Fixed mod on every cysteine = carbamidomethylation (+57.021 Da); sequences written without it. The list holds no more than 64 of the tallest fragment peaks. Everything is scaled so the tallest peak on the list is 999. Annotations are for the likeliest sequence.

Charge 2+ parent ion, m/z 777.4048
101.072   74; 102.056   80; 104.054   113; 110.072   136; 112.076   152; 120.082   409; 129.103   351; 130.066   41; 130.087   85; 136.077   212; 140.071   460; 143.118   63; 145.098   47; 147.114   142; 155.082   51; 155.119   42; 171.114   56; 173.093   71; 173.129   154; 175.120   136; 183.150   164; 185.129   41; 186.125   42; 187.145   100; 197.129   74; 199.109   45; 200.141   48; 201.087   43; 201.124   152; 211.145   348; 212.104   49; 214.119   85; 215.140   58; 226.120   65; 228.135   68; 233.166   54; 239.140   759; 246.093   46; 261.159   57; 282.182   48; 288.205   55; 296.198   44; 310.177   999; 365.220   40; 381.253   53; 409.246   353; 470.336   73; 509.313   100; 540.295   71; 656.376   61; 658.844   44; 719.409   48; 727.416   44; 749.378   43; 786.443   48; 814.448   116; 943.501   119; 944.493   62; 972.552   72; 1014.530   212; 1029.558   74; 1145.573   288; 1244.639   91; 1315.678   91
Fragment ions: 102.056 imm E, 104.054 imm M, 112.076 a1, 120.082 imm F, 129.103 y1-H2O, 130.087 y1-NH3, 140.071 b1, 143.118 internal-VA-CO, 147.114 y1, 171.114 internal-VA, 173.093 internal-AE-CO, 201.087 internal-AE, 211.145 a2, 239.140 b2, 282.182 a3, 310.177 b3, 381.253 a4, 409.246 b4, 509.313 y4, 656.376 y5, 727.416 y6, 814.448 y7, 943.501 y8, 1014.530 y9, 1145.573 y10, 1244.639 y11, 1315.678 y12
Rank 1: (+42.01)-PVAVMAESAFSFKK
How sure: 0.90
Modified residues: acetylation on the N-terminus; Molecular formula: C72H112N16O20S; Explained intensity: 68%; Bond coverage: 11 of 13; Neutral mass: 1552.795 Da

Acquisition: This sample is of Homo sapiens origin. Conditions of this sample: material: cell line; strain: IOSE397. Enzyme used for proteolysis: trypsin. How were the ions fragmented? By HCD.